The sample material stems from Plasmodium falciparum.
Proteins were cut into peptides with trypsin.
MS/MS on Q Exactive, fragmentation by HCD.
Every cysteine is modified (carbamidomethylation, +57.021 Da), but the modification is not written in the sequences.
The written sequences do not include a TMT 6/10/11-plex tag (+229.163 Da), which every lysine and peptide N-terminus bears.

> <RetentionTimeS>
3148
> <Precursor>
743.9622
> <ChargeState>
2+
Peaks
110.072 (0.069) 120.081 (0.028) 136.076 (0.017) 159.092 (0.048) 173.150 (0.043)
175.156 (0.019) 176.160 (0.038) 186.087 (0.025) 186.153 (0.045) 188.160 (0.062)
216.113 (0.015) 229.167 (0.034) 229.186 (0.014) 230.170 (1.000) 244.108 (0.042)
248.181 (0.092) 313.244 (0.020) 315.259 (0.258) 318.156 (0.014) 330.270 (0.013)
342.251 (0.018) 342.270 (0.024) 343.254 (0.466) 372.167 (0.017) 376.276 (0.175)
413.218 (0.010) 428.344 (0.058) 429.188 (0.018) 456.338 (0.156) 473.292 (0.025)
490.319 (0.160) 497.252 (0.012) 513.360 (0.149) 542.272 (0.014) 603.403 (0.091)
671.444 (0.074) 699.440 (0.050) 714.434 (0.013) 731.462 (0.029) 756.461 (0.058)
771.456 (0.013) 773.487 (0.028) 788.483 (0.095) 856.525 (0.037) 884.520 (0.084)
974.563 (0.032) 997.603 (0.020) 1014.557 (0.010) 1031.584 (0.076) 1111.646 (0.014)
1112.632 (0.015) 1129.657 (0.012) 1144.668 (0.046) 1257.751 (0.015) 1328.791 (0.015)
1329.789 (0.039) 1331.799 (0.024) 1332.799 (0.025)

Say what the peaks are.
376.276 y1, 490.319 y2, 603.403 y3, 731.462 y4, 788.483 y5, 974.563 y6, 1031.584 y7, 1144.668 y8, 343.254 b1, 456.338 b2, 513.360 b3, 699.440 b4, 756.461 b5, 884.520 b6, 997.603 b7, 1111.646 b8, 473.292 y2-NH3, 714.434 y4-NH3, 771.456 y5-NH3, 1014.557 y7-NH3, 315.259 a1, 428.344 a2, 671.444 a4, 856.525 a6, 186.087 internal GQ, 216.113 internal GW-CO, 244.108 internal GW, 372.167 internal WGQ, 429.188 internal GWGQ, 159.092 imm. W, 230.170 tag ion

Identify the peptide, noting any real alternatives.
LIGWGQINK (prob. 0.99)